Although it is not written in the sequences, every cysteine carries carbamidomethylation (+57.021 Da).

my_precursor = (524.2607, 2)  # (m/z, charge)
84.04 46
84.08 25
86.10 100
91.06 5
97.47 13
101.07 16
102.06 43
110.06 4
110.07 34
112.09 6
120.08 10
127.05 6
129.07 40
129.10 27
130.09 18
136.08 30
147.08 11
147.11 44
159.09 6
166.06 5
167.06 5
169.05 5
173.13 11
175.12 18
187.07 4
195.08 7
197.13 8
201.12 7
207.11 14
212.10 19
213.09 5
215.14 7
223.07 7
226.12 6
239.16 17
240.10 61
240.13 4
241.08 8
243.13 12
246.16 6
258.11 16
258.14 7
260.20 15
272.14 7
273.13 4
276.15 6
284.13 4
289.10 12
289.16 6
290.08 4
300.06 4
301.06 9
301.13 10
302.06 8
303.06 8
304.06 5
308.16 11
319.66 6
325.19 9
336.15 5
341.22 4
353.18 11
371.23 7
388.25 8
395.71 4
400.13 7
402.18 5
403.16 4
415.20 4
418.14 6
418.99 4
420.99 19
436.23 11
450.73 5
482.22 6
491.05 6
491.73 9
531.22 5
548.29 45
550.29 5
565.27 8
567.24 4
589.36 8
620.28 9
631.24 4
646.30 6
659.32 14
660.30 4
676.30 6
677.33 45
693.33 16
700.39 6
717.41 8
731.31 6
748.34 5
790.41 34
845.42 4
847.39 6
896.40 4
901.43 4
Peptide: EQLECQLK
Estimated confidence: near certain, 99%
Theoretical neutral mass: 1046.5066 Da
Error: +0.2 ppm
Bond coverage: 6 of 7
Species: Homo sapiens
Order not fixed by the main ion series: E1-Q2
Fragment assignments:
* 84.04 = imm. E-H2O
* 84.08 = imm. K-NH3
* 86.10 = imm. L/I
* 101.07 = imm. Q
* 102.06 = a1
* 129.10 = y1-H2O
* 130.09 = y1-NH3
* 147.11 = y1
* 240.10 = b2-H2O
* 241.08 = b2-NH3
* 258.11 = b2
* 260.20 = y2
* 353.18 = b3-H2O
* 371.23 = y3-NH3
* 388.25 = y3
* 395.71 = y6^2
* 400.13 = internal-ECQ-H2O
* 402.18 = internal-CQL
* 403.16 = internal-LEC
* 418.14 = internal-ECQ
* 450.73 = y7-H2O^2
* 482.22 = b4-H2O
* 531.22 = internal-QLEC
* 548.29 = y4
* 659.32 = y5-H2O
* 660.30 = y5-NH3
* 677.33 = y5
* 790.41 = y6

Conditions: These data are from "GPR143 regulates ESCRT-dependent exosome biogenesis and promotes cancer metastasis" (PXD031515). Species of origin: Homo sapiens. Mass spectrometer used: Q Exactive.